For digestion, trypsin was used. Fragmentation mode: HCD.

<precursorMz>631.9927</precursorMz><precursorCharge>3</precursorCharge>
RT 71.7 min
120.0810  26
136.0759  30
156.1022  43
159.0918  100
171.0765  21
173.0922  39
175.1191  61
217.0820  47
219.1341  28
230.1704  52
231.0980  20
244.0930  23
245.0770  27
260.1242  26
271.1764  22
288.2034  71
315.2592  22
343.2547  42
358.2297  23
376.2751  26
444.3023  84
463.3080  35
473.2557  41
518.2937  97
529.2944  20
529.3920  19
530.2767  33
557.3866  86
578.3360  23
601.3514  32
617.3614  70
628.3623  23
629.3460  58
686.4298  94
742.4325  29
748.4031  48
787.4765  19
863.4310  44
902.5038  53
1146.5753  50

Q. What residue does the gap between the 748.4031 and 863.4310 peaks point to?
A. Delta = 115.0279; match: aspartate (D) (residue mass 115.0269).

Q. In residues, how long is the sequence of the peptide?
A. Peptide length = 14 residues.

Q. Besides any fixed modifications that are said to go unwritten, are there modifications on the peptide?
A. Yes, it has a TMT 6/10/11-plex tag on the N-terminus.

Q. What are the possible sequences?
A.
1. [TMT6plex]-ITLETDEDMVTEIR, probability 99%

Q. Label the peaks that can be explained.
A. y4 = 518.2937; b4 = 686.4298; b3 = 557.3866; b2 = 444.3023; y2 = 288.2034; y5 = 617.3614; y1 = 175.1191; b6 = 902.5038; whole tag = 230.1704; b8 = 1146.5753; y6 = 748.4031; int. TD = 217.0820; y7 = 863.4310; b1 = 343.2547; int. DE = 245.0770; y2-17 = 271.1764; a1 = 315.2592; int. ET = 231.0980; b5 = 787.4765; a3 = 529.3920

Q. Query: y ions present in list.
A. y1, y2, y4, y5, y6 and y7.

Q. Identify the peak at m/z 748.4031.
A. m/z 748.4031 is due to y6, that is, the last 6 residues (MVTEIR), charge 1+.

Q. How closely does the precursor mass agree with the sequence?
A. Theoretical m/z = 631.9941, thus error = -2.2 ppm.

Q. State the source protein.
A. Splicing factor 3B subunit 3 (SF3B3, Q15393), residues 313 to 326.